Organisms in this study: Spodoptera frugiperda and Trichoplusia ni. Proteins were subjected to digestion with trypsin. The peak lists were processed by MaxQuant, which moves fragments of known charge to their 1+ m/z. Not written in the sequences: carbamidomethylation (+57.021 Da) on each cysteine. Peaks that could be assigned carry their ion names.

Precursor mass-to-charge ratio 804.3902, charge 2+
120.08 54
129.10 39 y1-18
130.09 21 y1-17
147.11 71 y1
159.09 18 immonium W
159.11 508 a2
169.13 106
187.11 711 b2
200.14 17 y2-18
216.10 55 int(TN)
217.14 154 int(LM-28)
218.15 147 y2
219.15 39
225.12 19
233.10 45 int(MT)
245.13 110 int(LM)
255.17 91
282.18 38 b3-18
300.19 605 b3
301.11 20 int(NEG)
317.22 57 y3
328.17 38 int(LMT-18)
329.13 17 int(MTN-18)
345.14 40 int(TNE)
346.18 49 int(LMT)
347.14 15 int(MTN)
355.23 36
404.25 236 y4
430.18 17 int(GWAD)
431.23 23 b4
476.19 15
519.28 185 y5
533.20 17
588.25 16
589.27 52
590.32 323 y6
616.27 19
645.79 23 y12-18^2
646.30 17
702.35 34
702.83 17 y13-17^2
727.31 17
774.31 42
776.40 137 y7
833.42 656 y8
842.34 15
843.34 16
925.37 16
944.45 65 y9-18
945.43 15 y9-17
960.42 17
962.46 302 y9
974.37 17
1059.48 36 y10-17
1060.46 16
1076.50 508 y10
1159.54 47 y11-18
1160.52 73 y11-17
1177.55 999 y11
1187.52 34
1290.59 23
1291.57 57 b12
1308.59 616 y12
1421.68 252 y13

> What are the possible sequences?
* SVLMTNEGWADSVAK, 99%

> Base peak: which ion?
You are looking at y11 at m/z 1177.55, which corresponds to the last 11 residues (TNEGWADSVAK), charge 1+.

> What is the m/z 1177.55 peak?
At m/z 1177.55 the ion is y11, which denotes the last 11 residues (TNEGWADSVAK), charge 1+.